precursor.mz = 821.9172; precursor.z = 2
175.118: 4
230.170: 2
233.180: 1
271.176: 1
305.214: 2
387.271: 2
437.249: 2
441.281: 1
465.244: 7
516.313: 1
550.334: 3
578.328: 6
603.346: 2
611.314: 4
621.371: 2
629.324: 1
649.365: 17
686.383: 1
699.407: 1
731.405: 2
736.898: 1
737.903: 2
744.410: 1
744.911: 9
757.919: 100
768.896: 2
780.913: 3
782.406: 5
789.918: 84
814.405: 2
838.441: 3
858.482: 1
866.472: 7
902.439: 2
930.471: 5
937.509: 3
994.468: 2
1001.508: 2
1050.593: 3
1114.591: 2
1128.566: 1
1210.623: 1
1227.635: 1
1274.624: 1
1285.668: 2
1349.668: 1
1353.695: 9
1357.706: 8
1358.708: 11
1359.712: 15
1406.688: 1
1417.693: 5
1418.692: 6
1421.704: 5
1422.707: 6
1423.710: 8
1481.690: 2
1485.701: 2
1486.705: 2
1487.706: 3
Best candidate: [TMTpro]-C[Carbamidomethyl]LAPM[Oxidation]M[Oxidation]SEVIR
Conf.: highly likely
Close rivals: none found
Modified residues: a TMTpro tag on the N-terminus, carbamidomethylation on C1, oxidation on M5 and oxidation on M6
Molecular formula: C62[13C]7H120N16[15N]2O21S3
Bond coverage: 7 of 10
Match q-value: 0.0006
Source protein: Trifunctional enzyme subunit alpha, mitochondrial (HADHA, P40939)
Location: 550-560
Stretches of unproven order: P4-M6, V9-I10
Assignments:
175.118: 4 "y1"
230.170: 2 "unassigned"
233.180: 1 "unassigned"
271.176: 1 "y2-NH3"
305.214: 2 "whole tag"
387.271: 2 "y3"
437.249: 2 "a1"
441.281: 1 "unassigned"
465.244: 7 "b1"
516.313: 1 "y4"
550.334: 3 "a2"
578.328: 6 "b2"
603.346: 2 "y5"
611.314: 4 "unassigned"
621.371: 2 "a3"
629.324: 1 "unassigned"
649.365: 17 "b3"
686.383: 1 "y6-CH4SO"
699.407: 1 "unassigned"
731.405: 2 "unassigned"
736.898: 1 "unassigned"
737.903: 2 "unassigned"
744.410: 1 "unassigned"
744.911: 9 "unassigned"
757.919: 100 "unassigned"
768.896: 2 "unassigned"
780.913: 3 "unassigned"
782.406: 5 "unassigned"
789.918: 84 "p-CH4SO^2"
814.405: 2 "unassigned"
838.441: 3 "unassigned"
858.482: 1 "unassigned"
866.472: 7 "unassigned"
902.439: 2 "unassigned"
930.471: 5 "y8-CH4SO"
937.509: 3 "unassigned"
994.468: 2 "y8"
1001.508: 2 "y9-CH4SO"
1050.593: 3 "unassigned"
1114.591: 2 "y10-CH4SO"
1128.566: 1 "unassigned"
1210.623: 1 "unassigned"
1227.635: 1 "unassigned"
1274.624: 1 "unassigned"
1285.668: 2 "unassigned"
1349.668: 1 "unassigned"
1353.695: 9 "unassigned"
1357.706: 8 "unassigned"
1358.708: 11 "unassigned"
1359.712: 15 "unassigned"
1406.688: 1 "unassigned"
1417.693: 5 "unassigned"
1418.692: 6 "unassigned"
1421.704: 5 "unassigned"
1422.707: 6 "unassigned"
1423.710: 8 "unassigned"
1481.690: 2 "unassigned"
1485.701: 2 "unassigned"
1486.705: 2 "unassigned"
1487.706: 3 "unassigned"

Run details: The sample under study is from Homo sapiens. Sample details: strain: GSC456; material: glioblastoma stem cells; health: glioblastoma; fraction: 04. Protease used: trypsin. Setup: Orbitrap Fusion Lumos, HCD.